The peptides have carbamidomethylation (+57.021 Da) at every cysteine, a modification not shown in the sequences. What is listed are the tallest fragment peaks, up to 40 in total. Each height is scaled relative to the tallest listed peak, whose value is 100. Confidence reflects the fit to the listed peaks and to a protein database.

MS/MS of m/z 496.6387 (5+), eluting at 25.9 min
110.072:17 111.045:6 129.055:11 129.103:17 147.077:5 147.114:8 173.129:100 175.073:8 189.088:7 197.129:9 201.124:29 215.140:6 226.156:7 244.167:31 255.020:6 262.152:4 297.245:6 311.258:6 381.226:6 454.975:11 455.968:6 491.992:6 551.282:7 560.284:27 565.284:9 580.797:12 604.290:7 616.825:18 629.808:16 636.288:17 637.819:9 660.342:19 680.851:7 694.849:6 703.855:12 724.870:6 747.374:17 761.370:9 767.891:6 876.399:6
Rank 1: [Acetyl]-SLGSSHSNSSSSSLTEKDQHHPK 90%
Modifications: acetylation on the N-terminus; Molecular formula: C100H159N33O41; Mass error: +8.1 ppm; Explained intensity: 40%; Bonds covered: 9 of 22; From protein: Protein FAM76B (FAM76B, Q5HYJ3); Position in protein: 148-170; Residues whose order the peaks leave open: S1-S10, T15-K17, D18-H20
Fragment ions:
110.072 17 imm(H)
111.045 6 ?
129.055 11 ?
129.103 17 y1-H2O
147.077 5 ?
147.114 8 y1
173.129 100 ?
175.073 8 ?
189.088 7 ?
197.129 9 ?
201.124 29 ?
215.140 6 a2
226.156 7 y2-H2O
244.167 31 y2
255.020 6 ?
262.152 4 ?
297.245 6 ?
311.258 6 ?
381.226 6 y3
454.975 11 ?
455.968 6 ?
491.992 6 ?
551.282 7 y9-H2O++
560.284 27 y9++
565.284 9 ?
580.797 12 ?
604.290 7 ?
616.825 18 y10++
629.808 16 ?
636.288 17 ?
637.819 9 ?
660.342 19 y11++
680.851 7 ?
694.849 6 y12-H2O++
703.855 12 y12++
724.870 6 ?
747.374 17 y13++
761.370 9 y6
767.891 6 ?
876.399 6 ?

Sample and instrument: Derived from Homo sapiens. Peptides were generated by digestion with trypsin. Acquired with HCD fragmentation.